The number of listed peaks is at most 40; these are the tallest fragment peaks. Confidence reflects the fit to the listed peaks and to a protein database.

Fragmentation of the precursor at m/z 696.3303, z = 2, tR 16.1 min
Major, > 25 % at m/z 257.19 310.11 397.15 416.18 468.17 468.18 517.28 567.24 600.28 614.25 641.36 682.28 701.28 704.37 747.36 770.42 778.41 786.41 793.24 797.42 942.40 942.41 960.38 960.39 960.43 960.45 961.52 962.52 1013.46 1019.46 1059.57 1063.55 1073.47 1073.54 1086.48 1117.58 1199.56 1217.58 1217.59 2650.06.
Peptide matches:
#1 (-17.03)-QSESAQSKMLSGVG, 90%
Formula: C56H94N16O23S | Calculated monoisotopic mass: 1390.6398 Da | Matched intensity: 40% | Bond coverage: 5 of 13 | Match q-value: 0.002 | From protein: HLA class II histocompatibility antigen, DR beta 5 chain (HLA-DRB5, Q30154) | Location: 220-233 | Taxon: Homo sapiens
Peak identities: [(778.41, "y8"), (614.25, "b6"), (701.28, "b7"), (960.39, "b9"), (1073.47, "b10"), (1217.58, "b12"), (960.45, "y10-NH3"), (310.11, "b3-H2O"), (397.15, "b4-H2O"), (468.17, "b5-H2O"), (942.40, "b9-H2O"), (1199.56, "b12-H2O"), (600.28, "b12-H2O²⁺"), (416.18, "internal-ESAQ")]

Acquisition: The analysed material came from Homo sapiens. Conditions of this sample: run type: fraction series; strain: IHW09013; material: HLA-homozygous B lymphoblastoid cells; medium: RPMI with 15% fetal bovine serum and sodium pyruvate; extract: HLA-DQ-bound peptides (SPVL3 antibody affinity eluate); fraction: RP-HPLC fraction 19. The peptides were measured without protease digestion. The instrument was TripleTOF 5600.